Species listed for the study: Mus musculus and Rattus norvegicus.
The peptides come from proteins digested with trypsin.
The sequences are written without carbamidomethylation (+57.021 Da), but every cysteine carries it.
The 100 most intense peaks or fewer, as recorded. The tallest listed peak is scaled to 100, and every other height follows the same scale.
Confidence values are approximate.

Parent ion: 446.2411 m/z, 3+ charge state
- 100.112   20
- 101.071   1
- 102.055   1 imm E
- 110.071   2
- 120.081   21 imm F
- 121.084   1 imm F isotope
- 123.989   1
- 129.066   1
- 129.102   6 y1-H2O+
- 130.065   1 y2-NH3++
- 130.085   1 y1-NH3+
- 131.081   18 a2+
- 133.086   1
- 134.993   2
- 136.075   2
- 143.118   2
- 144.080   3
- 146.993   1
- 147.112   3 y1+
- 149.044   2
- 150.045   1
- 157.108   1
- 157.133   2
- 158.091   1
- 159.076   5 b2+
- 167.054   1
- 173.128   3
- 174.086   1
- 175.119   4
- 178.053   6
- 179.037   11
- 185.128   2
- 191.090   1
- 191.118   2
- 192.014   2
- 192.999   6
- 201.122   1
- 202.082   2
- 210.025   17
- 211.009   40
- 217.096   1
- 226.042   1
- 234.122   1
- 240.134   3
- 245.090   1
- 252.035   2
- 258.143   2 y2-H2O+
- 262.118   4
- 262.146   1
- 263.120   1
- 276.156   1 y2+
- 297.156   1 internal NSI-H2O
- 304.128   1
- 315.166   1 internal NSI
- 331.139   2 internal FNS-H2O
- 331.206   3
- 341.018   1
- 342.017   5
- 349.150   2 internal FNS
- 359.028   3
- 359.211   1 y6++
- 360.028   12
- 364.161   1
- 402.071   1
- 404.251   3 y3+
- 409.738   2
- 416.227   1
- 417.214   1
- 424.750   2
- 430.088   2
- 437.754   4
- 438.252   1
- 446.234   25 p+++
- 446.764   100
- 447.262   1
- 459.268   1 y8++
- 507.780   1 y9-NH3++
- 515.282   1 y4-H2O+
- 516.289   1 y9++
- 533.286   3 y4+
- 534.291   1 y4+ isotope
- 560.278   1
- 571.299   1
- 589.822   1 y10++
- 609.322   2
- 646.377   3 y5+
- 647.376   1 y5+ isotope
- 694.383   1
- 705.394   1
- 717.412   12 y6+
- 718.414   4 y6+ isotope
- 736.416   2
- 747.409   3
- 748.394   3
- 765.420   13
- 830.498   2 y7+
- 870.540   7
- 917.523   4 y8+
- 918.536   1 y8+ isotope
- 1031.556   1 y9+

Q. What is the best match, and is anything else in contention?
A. SAFNSIAIEKEK (0.99)

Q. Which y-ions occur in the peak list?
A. y1, y2, y3, y4, y5, y6, y7, y8, y9 and y10.

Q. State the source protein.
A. Oxysterol-binding protein-related protein 6 (Osbpl6, Q8BXR9, Mus musculus), residues 416 to 427 (other genes whose proteins hold it: 1).

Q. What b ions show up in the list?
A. b2.

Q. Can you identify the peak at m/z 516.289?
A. mz=516.289; ion=y9++; description=the last 9 residues (NSIAIEKEK), charge 2+